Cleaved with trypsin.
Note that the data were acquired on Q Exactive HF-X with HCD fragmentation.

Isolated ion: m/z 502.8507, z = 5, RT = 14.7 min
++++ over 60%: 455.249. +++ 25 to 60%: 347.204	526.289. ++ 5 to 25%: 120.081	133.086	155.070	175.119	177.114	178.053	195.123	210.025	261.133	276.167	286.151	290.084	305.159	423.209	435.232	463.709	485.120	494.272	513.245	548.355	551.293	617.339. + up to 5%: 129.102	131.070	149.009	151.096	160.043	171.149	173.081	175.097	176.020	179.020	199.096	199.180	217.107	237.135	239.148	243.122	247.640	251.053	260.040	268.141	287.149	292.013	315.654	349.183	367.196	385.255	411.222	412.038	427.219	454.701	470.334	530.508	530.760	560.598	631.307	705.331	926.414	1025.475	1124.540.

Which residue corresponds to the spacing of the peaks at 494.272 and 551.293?
Measured gap 57.021 versus residue mass 57.021: a match to glycine (G).

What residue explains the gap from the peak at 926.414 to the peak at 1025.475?
Gap 99.061: valine (V), residue mass 99.068.

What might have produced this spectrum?
ERHPGSFDVVHVKDANGNGFATR - firm

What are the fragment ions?
120.081,imm F
175.119,y1
247.640,y4++
268.141,b2-H2O
276.167,y2
286.151,b2
347.204,y3
423.209,b3
454.701,b8-H2O++
463.709,b8++
494.272,y4
513.245,b9++
551.293,y5
631.307,b11++
705.331,y7-NH3
926.414,b8
1025.475,b9
1124.540,b10

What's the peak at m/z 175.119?
m/z 175.119, ion y1, the last residue (R), charge 1+.